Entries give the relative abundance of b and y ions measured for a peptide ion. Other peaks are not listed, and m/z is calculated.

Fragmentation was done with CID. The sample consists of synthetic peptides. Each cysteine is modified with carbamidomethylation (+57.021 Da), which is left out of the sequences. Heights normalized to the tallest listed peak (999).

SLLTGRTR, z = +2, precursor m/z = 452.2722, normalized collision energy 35
BEGIN PEAKS
175.119|517 [y1]
201.123|997 [b2]
245.148|155 [y4++]
276.167|104 [y2]
314.207|324 [b3]
352.214|496 [y6++]
365.216|37 [b7++]
408.756|151 [y7++]
415.255|111 [b4]
432.268|64 [y3]
472.277|267 [b5]
489.289|241 [y4]
590.337|999 [y5]
628.378|140 [b6]
703.421|250 [y6]
729.425|431 [b7]
END PEAKS

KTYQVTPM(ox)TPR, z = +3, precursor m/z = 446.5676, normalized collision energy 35
BEGIN PEAKS
136.589|1 [y2++]
175.119|10 [y1]
187.113|6 [y3++]
197.110|1 [b3++]
230.150|15 [b2]
261.140|18 [b4++]
272.172|28 [y2]
309.157|955 [y5++]
310.674|67 [b5++]
359.681|299 [y6++]
361.198|999 [b6++]
373.219|90 [y3]
393.213|23 [b3]
409.215|22 [y7++]
409.724|27 [b7++]
473.245|11 [y8++]
483.242|20 [b8++]
520.255|60 [y4]
521.272|120 [b4]
533.766|9 [b9++]
554.776|13 [y9++]
582.292|5 [b10++]
605.300|9 [y10++]
617.308|851 [y5]
620.340|313 [b5]
718.355|56 [y6]
721.388|269 [b6]
817.424|5 [y7]
818.441|2 [b7]
965.476|1 [b8]
END PEAKS

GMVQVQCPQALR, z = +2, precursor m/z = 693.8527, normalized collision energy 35
BEGIN PEAKS
288.138|268 [b3]
288.203|268 [y2]
359.240|127 [y3]
416.196|112 [b4]
436.724|18 [y7++]
486.258|24 [y8++]
487.299|85 [y4]
515.265|423 [b5]
550.287|316 [y9++]
584.352|738 [y5]
599.822|475 [y10++]
643.323|296 [b6]
665.342|42 [y11++]
744.382|803 [y6]
803.354|363 [b7]
872.441|999 [y7]
900.407|25 [b8]
971.509|454 [y8]
1028.465|86 [b9]
1099.502|249 [b10]
1099.568|249 [y9]
1198.636|15 [y10]
1212.586|215 [b11]
END PEAKS

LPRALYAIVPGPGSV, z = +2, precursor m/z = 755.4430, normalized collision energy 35
BEGIN PEAKS
211.144|1 [b2]
262.140|1 [y3]
359.193|54 [y4]
367.245|2 [b3]
393.237|1 [b7++]
416.214|14 [y5]
438.282|2 [b4]
513.267|806 [y6]
547.840|2 [b10++]
551.366|12 [b5]
576.350|1 [b11++]
612.335|235 [y7]
624.877|1 [b12++]
650.375|1 [y13++]
653.388|6 [b13++]
696.904|39 [b14++]
698.901|4 [y14++]
714.430|27 [b6]
725.419|8 [y8]
785.467|20 [b7]
796.456|12 [y9]
898.551|252 [b8]
959.520|8 [y10]
997.619|999 [b9]
1072.604|1 [y11]
1094.672|7 [b10]
1143.641|2 [y12]
1151.693|21 [b11]
1299.742|1 [y13]
1305.768|1 [b13]
END PEAKS

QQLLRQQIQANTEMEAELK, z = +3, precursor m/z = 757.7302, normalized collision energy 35
BEGIN PEAKS
257.124|50 [b2]
260.197|210 [y2]
295.163|10 [y5++]
320.200|39 [b5++]
370.208|62 [b3]
384.230|135 [b6++]
389.239|73 [y3]
425.205|83 [y7++]
448.259|113 [b7++]
460.277|255 [y4]
475.729|37 [y8++]
483.293|85 [b4]
504.801|211 [b8++]
532.750|216 [y9++]
568.269|156 [y10++]
568.830|331 [b9++]
589.319|162 [y5]
604.349|112 [b10++]
632.298|145 [y11++]
639.394|245 [b5]
661.370|275 [b11++]
720.360|400 [y6]
767.452|233 [b6]
776.416|66 [b13++]
816.898|79 [y14++]
849.402|298 [y7]
894.949|287 [y15++]
895.511|287 [b7]
906.457|110 [b15++]
941.976|85 [b16++]
950.450|496 [y8]
951.491|392 [y16++]
1008.033|999 [y17++]
1008.595|999 [b8]
1064.493|459 [y9]
1135.530|429 [y10]
1136.653|288 [b9]
1207.691|31 [b10]
1263.589|465 [y11]
1321.734|11 [b11]
1376.673|52 [y12]
1422.781|10 [b12]
1682.864|13 [b14]
END PEAKS

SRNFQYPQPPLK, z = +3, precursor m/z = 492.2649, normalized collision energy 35
BEGIN PEAKS
147.113|4 [y1]
179.128|1 [y3++]
244.140|18 [b2]
253.130|10 [b4++]
260.197|6 [y2]
317.159|180 [b5++]
340.211|612 [y6++]
357.250|11 [y3]
358.183|16 [b3]
398.690|716 [b6++]
421.742|98 [y7++]
447.217|54 [b7++]
454.302|111 [y4]
485.771|168 [y8++]
505.252|28 [b4]
511.246|102 [b8++]
559.306|9 [y9++]
559.773|7 [b9++]
582.361|33 [y5]
608.299|16 [b10++]
616.327|15 [y10++]
633.310|135 [b5]
664.841|46 [b11++]
679.414|999 [y6]
694.378|13 [y11++]
796.374|209 [b6]
842.477|159 [y7]
893.426|1 [b7]
970.536|1 [y8]
1021.485|5 [b8]
END PEAKS

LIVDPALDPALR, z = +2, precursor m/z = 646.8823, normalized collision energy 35
BEGIN PEAKS
227.175|195 [b2]
288.203|5 [y2]
326.244|62 [b3]
359.240|4 [y3]
378.224|3 [y7++]
426.751|435 [y8++]
441.271|310 [b4]
456.293|266 [y4]
484.264|91 [y9++]
533.798|111 [y10++]
538.324|26 [b5]
571.320|230 [y5]
590.340|38 [y11++]
609.361|55 [b6]
684.404|86 [y6]
722.445|140 [b7]
755.441|66 [y7]
837.472|171 [b8]
852.494|999 [y8]
934.524|2 [b9]
967.521|443 [y9]
1005.562|5 [b10]
1066.589|530 [y10]
1118.646|22 [b11]
1179.673|2 [y11]
END PEAKS

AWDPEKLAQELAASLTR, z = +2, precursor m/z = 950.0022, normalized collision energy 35
BEGIN PEAKS
276.167|4 [y2]
373.151|9 [b3]
389.251|18 [y3]
456.235|1 [b8++]
470.203|21 [b4]
476.283|64 [y4]
494.775|1 [y9++]
520.264|1 [b9++]
530.293|3 [y10++]
547.320|75 [y5]
599.246|18 [b5]
618.357|95 [y6]
641.327|4 [b11++]
650.883|52 [y12++]
676.846|5 [b12++]
712.364|4 [b13++]
715.404|15 [y13++]
727.341|15 [b6]
731.441|96 [y7]
755.880|27 [b14++]
763.930|999 [y14++]
812.422|23 [b15++]
821.444|126 [y15++]
840.425|74 [b7]
860.484|94 [y8]
911.462|50 [b8]
914.484|15 [y16++]
988.542|143 [y9]
1039.521|20 [b9]
1059.579|340 [y10]
1168.563|21 [b10]
1172.663|211 [y11]
1281.647|25 [b11]
1300.758|55 [y12]
1352.684|27 [b12]
1423.722|22 [b13]
1429.801|11 [y13]
1510.754|9 [b14]
1526.854|35 [y14]
1623.838|4 [b15]
1641.881|9 [y15]
1724.885|4 [b16]
END PEAKS

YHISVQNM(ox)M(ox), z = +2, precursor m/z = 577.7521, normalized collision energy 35
BEGIN PEAKS
166.053|48 [y1]
251.126|12 [b4++]
301.130|343 [b2]
313.089|299 [y2]
414.214|460 [b3]
421.711|13 [b7++]
427.132|915 [y3]
495.229|263 [b8++]
496.220|26 [y8++]
501.246|247 [b4]
555.190|900 [y4]
600.314|545 [b5]
654.259|225 [y5]
728.373|999 [b6]
741.291|260 [y6]
842.416|359 [b7]
854.375|224 [y7]
989.451|478 [b8]
991.434|6 [y8]
END PEAKS

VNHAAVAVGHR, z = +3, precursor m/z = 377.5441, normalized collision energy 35
BEGIN PEAKS
156.593|48 [y2++]
175.119|50 [y1]
176.092|7 [b3++]
185.103|67 [y3++]
211.611|2 [b4++]
214.119|72 [b2]
234.638|338 [y4++]
270.156|277 [y5++]
296.664|38 [b6++]
312.178|109 [y2]
319.690|37 [y6++]
332.182|130 [b7++]
351.178|61 [b3]
355.209|35 [y7++]
369.199|999 [y3]
381.716|2 [b8++]
390.727|90 [y8++]
410.227|10 [b9++]
422.215|21 [b4]
459.257|687 [y9++]
468.268|412 [y4]
478.757|49 [b10++]
493.252|162 [b5]
516.278|179 [y10++]
539.305|224 [y5]
592.320|177 [b6]
638.373|19 [y6]
663.357|431 [b7]
709.410|17 [y7]
762.426|17 [b8]
780.448|7 [y8]
819.447|6 [b9]
END PEAKS

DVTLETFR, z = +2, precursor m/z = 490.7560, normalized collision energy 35
BEGIN PEAKS
175.119|14 [y1]
215.103|314 [b2]
316.150|149 [b3]
322.187|68 [y2]
333.184|2 [y5++]
383.708|252 [y6++]
423.235|154 [y3]
429.234|105 [b4]
433.243|9 [y7++]
552.278|408 [y4]
558.277|89 [b5]
659.325|45 [b6]
665.362|273 [y5]
766.409|999 [y6]
806.393|10 [b7]
865.478|1 [y7]
END PEAKS

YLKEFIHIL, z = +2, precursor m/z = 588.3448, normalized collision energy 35
BEGIN PEAKS
245.186|218 [y2]
277.155|133 [b2]
321.702|32 [y5++]
382.245|140 [y3]
405.250|111 [b3]
450.271|366 [y7++]
466.255|778 [b7++]
495.329|20 [y4]
506.813|132 [y8++]
522.797|999 [b8++]
534.292|85 [b4]
642.397|100 [y5]
681.361|68 [b5]
771.440|176 [y6]
794.445|172 [b6]
899.535|283 [y7]
931.504|279 [b7]
1012.619|51 [y8]
1044.588|46 [b8]
END PEAKS

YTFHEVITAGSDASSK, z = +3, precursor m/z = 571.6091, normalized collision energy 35
BEGIN PEAKS
234.145|13 [y2]
254.124|2 [y5++]
265.118|14 [b2]
275.126|6 [b4++]
297.640|4 [y6++]
321.177|24 [y3]
326.151|17 [y7++]
361.669|76 [y8++]
389.182|39 [b6++]
392.214|40 [y4]
412.187|340 [b3]
412.193|340 [y9++]
445.724|169 [b7++]
468.735|85 [y10++]
496.248|358 [b8++]
507.241|64 [y5]
531.766|739 [b9++]
549.246|21 [b4]
560.277|451 [b10++]
582.791|4 [y12++]
594.273|156 [y6]
603.793|56 [b11++]
651.294|999 [y7]
651.320|999 [y13++]
661.307|49 [b12++]
678.288|5 [b5]
696.825|18 [b13++]
722.332|238 [y8]
724.854|32 [y14++]
740.341|31 [b14++]
775.378|16 [y15++]
777.357|119 [b6]
783.857|18 [b15++]
823.379|189 [y9]
890.441|271 [b7]
936.463|5 [y10]
991.488|71 [b8]
1062.526|6 [b9]
1119.547|2 [b10]
1301.633|1 [y13]
END PEAKS

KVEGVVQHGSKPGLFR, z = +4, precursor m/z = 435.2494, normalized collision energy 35
BEGIN PEAKS
161.597|2 [y2++]
175.119|39 [y1]
179.110|11 [b3++]
218.139|1 [y3++]
228.171|42 [b2]
239.818|10 [y6+++]
257.155|7 [b5++]
268.829|3 [y7+++]
295.176|220 [y5++]
306.689|21 [b6++]
312.175|11 [b9+++]
322.187|46 [y2]
333.523|379 [y9+++]
341.186|12 [b10+++]
357.213|64 [b3]
359.224|52 [y6++]
370.719|210 [b7++]
376.209|20 [y10+++]
402.740|53 [y7++]
409.232|117 [y11+++]
416.235|32 [b12+++]
439.248|8 [b8++]
442.254|26 [y12+++]
461.261|227 [y13+++]
467.759|42 [b9++]
492.293|181 [y4]
499.780|940 [y9++]
504.276|346 [y14+++]
511.275|48 [b10++]
513.303|452 [b5]
521.960|28 [b15+++]
537.298|999 [y15+++]
563.809|117 [y10++]
575.322|82 [b11++]
589.346|402 [y5]
612.372|139 [b6]
613.344|320 [y11++]
623.849|4 [b12++]
652.359|10 [b13++]
662.878|46 [y12++]
691.389|620 [y13++]
717.441|19 [y6]
740.430|68 [b7]
755.910|134 [y14++]
782.436|2 [b15++]
804.473|15 [y7]
805.444|5 [y15++]
861.494|23 [y8]
877.489|2 [b8]
934.510|3 [b9]
998.553|6 [y9]
1021.543|7 [b10]
1225.680|1 [y11]
END PEAKS